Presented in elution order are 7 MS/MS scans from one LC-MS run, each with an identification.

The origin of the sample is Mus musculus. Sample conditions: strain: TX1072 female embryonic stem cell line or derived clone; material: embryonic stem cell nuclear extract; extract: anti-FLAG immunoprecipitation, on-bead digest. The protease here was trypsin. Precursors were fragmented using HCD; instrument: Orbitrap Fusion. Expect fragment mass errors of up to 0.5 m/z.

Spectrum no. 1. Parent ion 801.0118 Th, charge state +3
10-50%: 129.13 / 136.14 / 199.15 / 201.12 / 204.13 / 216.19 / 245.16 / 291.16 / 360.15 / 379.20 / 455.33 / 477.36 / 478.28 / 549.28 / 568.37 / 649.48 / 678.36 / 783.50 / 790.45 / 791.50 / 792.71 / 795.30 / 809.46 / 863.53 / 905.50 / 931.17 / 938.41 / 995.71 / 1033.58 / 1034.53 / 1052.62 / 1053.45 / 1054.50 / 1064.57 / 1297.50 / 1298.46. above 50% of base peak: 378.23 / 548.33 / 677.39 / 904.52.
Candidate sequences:
- SKFDSDEEDEDAENLEAVSSGK [near certain]
Mods: none
Molecular formula: C97H149N25O46
Error: +2.0 ppm
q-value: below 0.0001
Protein's organism: Mus musculus
Precursor neutral mass: 2400.014 Da
Fragment assignments: 204.13 -> y2 +GK | 291.16 -> y3 +S | 378.23 -> y4 +S | 477.36 -> y5 +V | 548.33 -> y6 +A | 677.39 -> y7 +E | 790.45 -> y8 +L | 904.52 -> y9 +N | 1033.58 -> y10 +E | 216.19 -> b2 +SK | 809.46 -> b7 | 938.41 -> b8 +E | 1053.45 -> b9 +D | 1297.50 -> b11 +ED | 649.48 -> b11++ | 129.13 -> y1-H2O | 360.15 -> y4-H2O | 199.15 -> b2-NH3 | 795.30 -> prec-H2O+++ | 379.20 -> y4 iso1 | 549.28 -> y6 iso1 | 678.36 -> y7 iso1 | 791.50 -> y8 iso1 | 905.50 -> y9 iso1 | 1034.53 -> y10 iso1 | 1054.50 -> b9 iso1 | 1298.46 -> b11 iso1

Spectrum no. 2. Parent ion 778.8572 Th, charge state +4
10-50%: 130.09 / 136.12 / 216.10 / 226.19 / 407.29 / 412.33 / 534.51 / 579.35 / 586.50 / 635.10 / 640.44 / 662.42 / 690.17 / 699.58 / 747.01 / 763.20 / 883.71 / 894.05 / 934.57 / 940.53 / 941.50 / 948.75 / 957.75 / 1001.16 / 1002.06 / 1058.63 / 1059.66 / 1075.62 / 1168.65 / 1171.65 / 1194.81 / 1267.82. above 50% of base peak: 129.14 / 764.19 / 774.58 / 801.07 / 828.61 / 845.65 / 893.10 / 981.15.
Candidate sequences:
- TAPPVLPTGYDSEEEEESRPMSYDEKR [very likely]
Mods: none
Molecular formula: C132H202N34O51S
Error: +0.6 ppm
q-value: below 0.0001
Protein's organism: Mus musculus
Precursor neutral mass: 3111.400 Da
Fragment assignments: 635.10 -> y10++ | 699.58 -> y11++ +E | 764.19 -> y12++ +E | 828.61 -> y13++ +E | 893.10 -> y14++ +E | 957.75 -> y15++ +E | 1001.16 -> y16++ +S | 1058.63 -> y17++ +D | 1168.65 -> y19++ +GY | 1267.82 -> y21++ +PT | 845.65 -> y21+++ | 981.15 -> y25+++ | 579.35 -> b6 | 1171.65 -> a12 | 948.75 -> y24+++ or y15-H2O++ | 774.58 -> prec-H2O++++ | 136.12 -> Imm-Y

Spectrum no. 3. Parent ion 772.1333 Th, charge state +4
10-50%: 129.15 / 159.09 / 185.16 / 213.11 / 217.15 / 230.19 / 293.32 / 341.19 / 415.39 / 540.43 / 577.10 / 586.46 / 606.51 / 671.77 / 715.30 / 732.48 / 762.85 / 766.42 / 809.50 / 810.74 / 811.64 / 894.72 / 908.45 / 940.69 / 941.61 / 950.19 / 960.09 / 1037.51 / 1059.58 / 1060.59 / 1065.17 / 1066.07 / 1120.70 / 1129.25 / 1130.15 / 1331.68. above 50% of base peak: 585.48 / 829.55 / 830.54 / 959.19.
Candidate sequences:
- KPQVSPGDVENYKDTEEPDQPFPSLLR [very likely]
Mods: none
Molecular formula: C136H209N35O47
Error: +0.0 ppm
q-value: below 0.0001
Protein's organism: Mus musculus
Precursor neutral mass: 3084.504 Da
Fragment assignments: 585.48 -> y5 | 293.32 -> y5++ | 732.48 -> y6 +F | 829.55 -> y7 +P | 415.39 -> y7++ | 540.43 -> b5 | 809.50 -> b8 +PGD | 908.45 -> b9 +V | 1037.51 -> b10 +E | 894.72 -> b16++ | 959.19 -> b17++ +E | 1065.17 -> b19++ +PD | 1129.25 -> b20++ +Q | 950.19 -> b17-H2O++ | 586.46 -> y5 iso1 | 830.54 -> y7 iso1

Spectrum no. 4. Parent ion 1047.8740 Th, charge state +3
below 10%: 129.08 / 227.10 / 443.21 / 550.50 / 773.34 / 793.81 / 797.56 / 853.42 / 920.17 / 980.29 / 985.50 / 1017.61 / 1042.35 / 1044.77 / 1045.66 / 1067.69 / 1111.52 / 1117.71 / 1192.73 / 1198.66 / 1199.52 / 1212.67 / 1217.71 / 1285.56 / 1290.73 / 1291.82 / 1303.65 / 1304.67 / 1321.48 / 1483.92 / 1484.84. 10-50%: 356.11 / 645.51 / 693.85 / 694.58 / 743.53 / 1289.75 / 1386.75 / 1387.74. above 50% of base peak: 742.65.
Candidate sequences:
- NVKEETVCLTVSPEEPPPPGQLFFLQSR [very likely]
Mods: none
Molecular formula: C141H221N35O44S
Error: +4.8 ppm
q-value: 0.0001
Protein's organism: Mus musculus
Precursor neutral mass: 3140.600 Da
Fragment assignments: 797.56 -> y6 | 1192.73 -> y10 | 1289.75 -> y11 +P | 645.51 -> y11++ | 1386.75 -> y12 +P | 693.85 -> y12++ | 1483.92 -> y13 +P | 742.65 -> y13++ | 920.17 -> y16++ +PEE | 1117.71 -> b10 | 1303.65 -> b12 +VS | 1198.66 -> b11-H2O | 1199.52 -> b11-H2O iso1 | 1290.73 -> y11 iso1 | 1387.74 -> y12 iso1

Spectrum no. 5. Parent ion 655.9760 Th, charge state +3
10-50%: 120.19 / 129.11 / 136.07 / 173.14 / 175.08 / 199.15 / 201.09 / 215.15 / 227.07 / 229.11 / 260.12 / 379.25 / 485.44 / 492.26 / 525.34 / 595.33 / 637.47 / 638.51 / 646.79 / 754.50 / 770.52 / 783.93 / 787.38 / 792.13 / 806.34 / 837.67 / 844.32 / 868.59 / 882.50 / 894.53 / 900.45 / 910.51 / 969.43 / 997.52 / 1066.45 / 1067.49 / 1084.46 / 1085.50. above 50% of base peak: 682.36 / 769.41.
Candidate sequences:
- SGDDGAHFPLSLSSCLFGR [near certain]
Mods: none
Molecular formula: C85H128N24O28S
Error: +0.6 ppm
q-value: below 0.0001
Protein's organism: Mus musculus
Precursor neutral mass: 1964.906 Da
Fragment assignments: 175.08 -> y1 +R | 379.25 -> y3 +FG | 492.26 -> y4 +L | 595.33 -> y5 +C | 682.36 -> y6 +S | 769.41 -> y7 +S | 882.50 -> y8 +L | 969.43 -> y9 +S | 485.44 -> y9++ | 260.12 -> b3 +SGD | 787.38 -> b8 | 997.52 -> b10 +PL | 1084.46 -> b11 +S | 215.15 -> y2-NH3 | 1066.45 -> b11-H2O | 120.19 -> Imm-F | 770.52 -> y7 iso1 | 1067.49 -> b11-H2O iso1 | 1085.50 -> b11 iso1

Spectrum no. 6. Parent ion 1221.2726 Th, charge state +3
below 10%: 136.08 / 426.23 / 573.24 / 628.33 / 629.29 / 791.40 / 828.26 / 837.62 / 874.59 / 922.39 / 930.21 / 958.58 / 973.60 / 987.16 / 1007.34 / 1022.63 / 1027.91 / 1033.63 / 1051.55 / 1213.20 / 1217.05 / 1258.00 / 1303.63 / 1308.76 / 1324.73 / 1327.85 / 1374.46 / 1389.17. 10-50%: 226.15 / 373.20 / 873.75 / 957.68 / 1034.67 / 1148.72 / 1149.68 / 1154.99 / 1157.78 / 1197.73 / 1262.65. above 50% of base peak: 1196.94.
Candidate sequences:
- LSPQFPSEEDSFHKFVAPEEVLPFTEGDILEK [very likely]
Mods: none
Molecular formula: C169H249N37O54
Error: +2.3 ppm
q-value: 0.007
Protein's organism: Mus musculus
Precursor neutral mass: 3660.796 Da
Fragment assignments: 1051.55 -> y9 | 1148.72 -> y10 +P | 1389.17 -> y24++ | 1154.99 -> y30+++ | 426.23 -> b4 | 573.24 -> b5 +F | 1022.63 -> b18++ | 1033.63 -> y9-H2O | 1034.67 -> y9-NH3 | 1258.00 -> b22++ or y22-H2O++

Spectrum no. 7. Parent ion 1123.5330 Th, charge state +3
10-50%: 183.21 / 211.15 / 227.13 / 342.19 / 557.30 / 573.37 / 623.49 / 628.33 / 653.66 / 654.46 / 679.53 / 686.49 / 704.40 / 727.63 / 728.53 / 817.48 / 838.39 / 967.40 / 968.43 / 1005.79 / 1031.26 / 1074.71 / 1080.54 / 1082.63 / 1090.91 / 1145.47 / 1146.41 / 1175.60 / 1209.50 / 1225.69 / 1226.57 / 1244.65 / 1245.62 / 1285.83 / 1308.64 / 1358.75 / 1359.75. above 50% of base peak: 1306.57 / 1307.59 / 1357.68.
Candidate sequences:
- SDLRPGSTMEAVLPIMSQFPEIETCVECSAK [very likely]
Mods: none
Molecular formula: C143H234N36O49S4
Error: -1.1 ppm
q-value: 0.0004
Protein's organism: Mus musculus
Precursor neutral mass: 3367.577 Da
Fragment assignments: 1082.63 -> y10 | 1074.71 -> b10 | 1145.47 -> b11 +A | 573.37 -> b11++ | 1244.65 -> b12 +V | 1357.68 -> b13 +L | 679.53 -> b13++ | 1031.26 -> b19++ | 1306.57 -> b24-H2O++ | 1245.62 -> b12 iso1 | 1358.75 -> b13 iso1